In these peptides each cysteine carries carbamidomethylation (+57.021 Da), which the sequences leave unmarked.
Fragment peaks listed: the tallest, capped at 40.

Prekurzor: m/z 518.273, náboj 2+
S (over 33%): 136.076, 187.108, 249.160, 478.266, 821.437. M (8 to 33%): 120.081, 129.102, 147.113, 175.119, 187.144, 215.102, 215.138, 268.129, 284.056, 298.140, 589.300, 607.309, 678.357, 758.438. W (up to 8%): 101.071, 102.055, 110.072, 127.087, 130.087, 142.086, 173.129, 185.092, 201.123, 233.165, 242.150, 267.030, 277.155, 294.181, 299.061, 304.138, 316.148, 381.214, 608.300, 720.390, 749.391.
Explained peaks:
147.113  y1 +K
294.181  y2 +F
381.214  y3 +S
478.266  y4 +P
607.309  y5 +E
720.390  y6 +I
821.437  y7 +T
215.102  b2 +DV
316.148  b3 +T
129.102  y1-H2O
130.087  y1-NH3
277.155  y2-NH3
589.300  y5-H2O
298.140  b3-H2O
187.108  a2
173.129  int(VT-CO)
185.092  int(PS)
187.144  int(TI-CO)
201.123  int(VT)
215.138  int(TI)
102.055  immonium E
120.081  immonium F
Match: DVTIEPSFK
Reliability: 99%
Other possibilities: none
Modifications: none
Matched intensity: 65%
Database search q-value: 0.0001
Source protein: Titin isoform X1 (ttn.2, A0AC58GHF7)
Residues: 23005-23013
Protein's organism: Danio rerio
Stretches of unproven order: D1-V2

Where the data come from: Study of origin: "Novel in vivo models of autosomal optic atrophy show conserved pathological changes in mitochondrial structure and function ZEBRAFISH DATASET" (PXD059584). This sample is of Danio rerio origin. Sample conditions: material: larval heads. Peptides were generated by digestion with trypsin. These spectra were measured on Q Exactive. Peaks come from MaxQuant's processed lists, in which most multiply charged fragments are given as 1+.